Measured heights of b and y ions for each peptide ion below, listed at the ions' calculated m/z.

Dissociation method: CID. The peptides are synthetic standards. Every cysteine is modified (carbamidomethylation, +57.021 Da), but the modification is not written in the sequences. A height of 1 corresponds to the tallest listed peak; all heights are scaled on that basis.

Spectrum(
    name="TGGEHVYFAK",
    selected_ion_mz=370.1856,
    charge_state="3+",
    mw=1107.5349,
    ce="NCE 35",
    ions=[(109.579, 0.01, "y2++"), (147.113, 0.05, "y1"), (159.076, 0.15, "b2"), (183.113, 0.01, "y3++"), (216.098, 0.01, "b3"), (218.150, 0.03, "y2"), (264.644, 0.02, "y4++"), (314.179, 0.08, "y5++"), (365.218, 0.01, "y3"), (372.669, 0.01, "b7++"), (382.708, 0.16, "y6++"), (446.203, 0.04, "b8++"), (447.229, 0.10, "y7++"), (475.740, 1.00, "y8++"), (482.199, 0.14, "b5"), (528.282, 0.23, "y4"), (581.268, 0.01, "b6"), (627.350, 0.11, "y5"), (744.331, 0.01, "b7"), (764.409, 0.01, "y6"), (891.400, 0.01, "b8"), (893.452, 0.01, "y7"), (950.473, 0.01, "y8")]
)

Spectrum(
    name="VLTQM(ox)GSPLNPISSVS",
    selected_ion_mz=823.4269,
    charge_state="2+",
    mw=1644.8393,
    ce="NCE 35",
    ions=[(292.150, 0.03, "y3"), (314.207, 0.06, "b3"), (379.182, 0.14, "y4"), (442.266, 0.10, "b4"), (492.266, 0.10, "y5"), (589.301, 0.53, "b5"), (589.319, 0.53, "y6"), (646.323, 0.10, "b6"), (703.362, 1.00, "y7"), (733.355, 0.14, "b7"), (816.446, 0.01, "y8"), (830.408, 0.03, "b8"), (913.499, 0.08, "y9"), (943.492, 0.17, "b9"), (1000.531, 0.03, "y10"), (1057.535, 0.29, "b10"), (1057.552, 0.29, "y11"), (1154.587, 0.10, "b11"), (1204.588, 0.03, "y12"), (1267.672, 0.21, "b12"), (1332.646, 0.02, "y13"), (1354.703, 0.09, "b13"), (1433.694, 0.02, "y14"), (1441.736, 0.02, "b14")]
)

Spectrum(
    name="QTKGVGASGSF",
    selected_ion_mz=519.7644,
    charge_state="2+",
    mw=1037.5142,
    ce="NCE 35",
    ions=[(166.086, 0.65, "y1"), (230.114, 0.08, "b2"), (253.118, 0.26, "y2"), (286.164, 0.02, "b6++"), (310.140, 0.14, "y3"), (358.208, 0.07, "b3"), (365.198, 0.08, "b8++"), (393.709, 0.03, "b9++"), (397.172, 1.00, "y4"), (405.211, 0.12, "y9++"), (437.225, 0.98, "b10++"), (468.209, 0.27, "y5"), (514.298, 0.17, "b5"), (525.230, 0.16, "y6"), (571.320, 0.07, "b6"), (624.299, 0.20, "y7"), (642.357, 0.75, "b7"), (681.320, 0.16, "y8"), (729.389, 0.17, "b8"), (786.410, 0.18, "b9"), (809.415, 0.29, "y9"), (873.442, 0.38, "b10"), (910.463, 0.05, "y10")]
)

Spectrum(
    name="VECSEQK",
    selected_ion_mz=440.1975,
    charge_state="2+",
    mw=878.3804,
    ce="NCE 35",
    ions=[(147.113, 0.01, "y1"), (229.118, 0.30, "b2"), (246.127, 0.01, "y4++"), (275.171, 0.04, "y2"), (326.142, 0.04, "y5++"), (389.149, 0.07, "b3"), (390.663, 0.04, "y6++"), (404.214, 0.02, "y3"), (476.181, 0.01, "b4"), (491.246, 0.13, "y4"), (605.224, 0.03, "b5"), (651.277, 1.00, "y5"), (733.282, 0.03, "b6"), (780.319, 0.12, "y6")]
)

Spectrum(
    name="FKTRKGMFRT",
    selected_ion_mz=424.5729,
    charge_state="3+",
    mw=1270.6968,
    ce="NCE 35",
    ions=[(120.066, 0.01, "y1"), (189.113, 0.01, "b3++"), (212.121, 0.01, "y3++"), (267.163, 0.01, "b4++"), (276.167, 0.06, "y2"), (276.171, 0.06, "b2"), (306.152, 0.01, "y5++"), (331.211, 0.06, "b5++"), (359.722, 0.01, "b6++"), (370.200, 0.06, "y6++"), (377.218, 0.01, "b3"), (423.235, 0.01, "y3"), (448.250, 0.10, "y7++"), (498.774, 1.00, "y8++"), (498.776, 1.00, "b8++"), (533.319, 0.01, "b4"), (554.276, 0.07, "y4"), (562.821, 0.40, "y9++"), (611.297, 0.06, "y5"), (661.414, 0.01, "b5"), (718.436, 0.01, "b6"), (739.392, 0.01, "y6"), (849.476, 0.01, "b7"), (895.493, 0.01, "y7"), (996.541, 0.01, "y8"), (996.545, 0.01, "b8")]
)

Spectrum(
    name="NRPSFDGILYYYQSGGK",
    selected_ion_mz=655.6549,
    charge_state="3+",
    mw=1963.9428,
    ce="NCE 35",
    ions=[(204.134, 0.02, "y2"), (228.122, 0.01, "b4++"), (261.156, 0.07, "y3"), (271.151, 0.03, "b2"), (301.656, 0.01, "b5++"), (320.158, 0.01, "y6++"), (348.188, 0.19, "y4"), (359.169, 0.01, "b6++"), (368.204, 0.01, "b3"), (387.680, 0.01, "b7++"), (401.690, 0.04, "y7++"), (444.222, 0.31, "b8++"), (455.236, 0.01, "b4"), (476.246, 0.15, "y5"), (483.222, 0.36, "y8++"), (500.764, 0.54, "b9++"), (539.764, 0.25, "y9++"), (582.296, 1.00, "b10++"), (596.306, 0.01, "y10++"), (602.305, 0.03, "b5"), (624.817, 0.03, "y11++"), (639.310, 0.61, "y6"), (682.330, 0.01, "y12++"), (717.331, 0.03, "b6"), (745.359, 0.29, "b12++"), (774.353, 0.07, "b7"), (799.380, 0.01, "y14++"), (802.373, 0.69, "y7"), (847.907, 0.02, "y15++"), (887.437, 0.41, "b8"), (925.957, 0.03, "y16++"), (965.436, 0.61, "y8"), (1000.521, 0.22, "b9"), (1078.520, 0.14, "y9"), (1163.584, 0.04, "b10"), (1191.604, 0.01, "y10"), (1248.626, 0.01, "y11"), (1326.648, 0.01, "b11"), (1489.711, 0.01, "b12")]
)

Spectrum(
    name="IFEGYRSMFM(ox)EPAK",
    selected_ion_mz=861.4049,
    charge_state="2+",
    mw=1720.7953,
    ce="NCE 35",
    ions=[(261.160, 0.07, "b2"), (315.203, 0.51, "y3"), (390.202, 0.02, "b3"), (427.214, 0.04, "b7++"), (435.198, 0.02, "y7++"), (444.245, 0.08, "y4"), (447.224, 0.02, "b4"), (566.268, 0.03, "b9++"), (591.281, 0.08, "y5"), (610.287, 0.03, "b5"), (638.297, 0.03, "y10++"), (666.807, 0.71, "y11++"), (704.307, 0.06, "b11++"), (731.329, 0.22, "y12++"), (738.349, 0.16, "y6"), (752.834, 0.08, "b12++"), (766.388, 0.23, "b6"), (788.352, 0.09, "b13++"), (804.863, 0.27, "y13++"), (869.390, 0.03, "y7"), (956.422, 0.19, "y8"), (984.461, 0.25, "b8"), (1112.523, 0.05, "y9"), (1131.529, 0.37, "b9"), (1275.586, 0.02, "y10"), (1278.565, 0.27, "b10"), (1332.608, 0.09, "y11"), (1407.607, 1.00, "b11"), (1461.650, 0.04, "y12"), (1504.660, 0.01, "b12"), (1575.697, 0.22, "b13"), (1608.719, 0.01, "y13")]
)

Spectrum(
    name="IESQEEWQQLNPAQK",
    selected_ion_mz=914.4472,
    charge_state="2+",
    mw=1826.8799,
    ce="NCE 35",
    ions=[(275.171, 0.03, "y2"), (330.166, 0.01, "b3"), (346.208, 0.04, "y3"), (443.261, 1.00, "y4"), (458.225, 0.02, "b4"), (557.304, 0.61, "y5"), (587.267, 0.06, "b5"), (621.317, 0.01, "y10++"), (670.388, 0.30, "y6"), (685.839, 0.01, "y11++"), (716.310, 0.09, "b6"), (749.868, 0.05, "y12++"), (793.384, 0.25, "y13++"), (798.447, 0.37, "y7"), (857.905, 0.11, "y14++"), (902.389, 0.12, "b7"), (926.505, 0.18, "y8"), (1030.448, 0.20, "b8"), (1112.585, 0.41, "y9"), (1158.506, 0.22, "b9"), (1241.627, 0.27, "y10"), (1271.590, 0.55, "b10"), (1370.670, 0.13, "y11"), (1385.633, 0.86, "b11"), (1482.686, 0.02, "b12"), (1498.729, 0.01, "y12"), (1553.723, 0.08, "b13"), (1585.760, 0.03, "y13"), (1681.782, 0.13, "b14"), (1714.803, 0.01, "y14")]
)

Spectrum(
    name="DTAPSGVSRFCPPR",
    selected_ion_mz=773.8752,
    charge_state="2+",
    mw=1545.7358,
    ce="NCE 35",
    ions=[(272.172, 0.01, "y2"), (288.119, 0.01, "b3"), (369.224, 0.02, "y3"), (385.172, 0.01, "b4"), (436.217, 0.01, "b9++"), (460.232, 0.01, "y7++"), (472.204, 0.01, "b5"), (509.751, 0.01, "b10++"), (509.766, 0.01, "y8++"), (529.225, 0.02, "b6"), (529.255, 0.02, "y4"), (538.277, 0.01, "y9++"), (581.793, 0.01, "y10++"), (589.767, 0.01, "b11++"), (628.294, 0.01, "b7"), (630.319, 0.02, "y11++"), (638.293, 0.01, "b12++"), (665.838, 0.02, "y12++"), (676.324, 0.02, "y5"), (686.819, 0.01, "b13++"), (716.362, 1.00, "y13++"), (832.425, 0.01, "y6"), (871.427, 0.01, "b9"), (919.457, 0.01, "y7"), (1018.495, 0.01, "b10"), (1018.525, 0.01, "y8"), (1162.579, 0.01, "y10"), (1178.526, 0.03, "b11"), (1259.631, 0.01, "y11"), (1275.579, 0.01, "b12"), (1330.668, 0.01, "y12"), (1372.631, 0.01, "b13")]
)

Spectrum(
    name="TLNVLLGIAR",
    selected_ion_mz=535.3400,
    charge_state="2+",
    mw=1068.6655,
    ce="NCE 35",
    ions=[(175.119, 0.05, "y1"), (215.139, 0.14, "b2"), (246.156, 0.15, "y2"), (265.176, 0.01, "y5++"), (329.182, 0.08, "b3"), (359.240, 0.15, "y3"), (371.253, 0.01, "y7++"), (416.262, 1.00, "y4"), (428.250, 0.37, "b4"), (428.274, 0.37, "y8++"), (484.816, 0.02, "y9++"), (529.346, 0.46, "y5"), (541.334, 0.09, "b5"), (642.430, 0.45, "y6"), (654.419, 0.56, "b6"), (711.440, 0.11, "b7"), (741.498, 0.15, "y7"), (824.524, 0.13, "b8"), (855.541, 0.59, "y8"), (895.561, 0.12, "b9"), (968.625, 0.01, "y9")]
)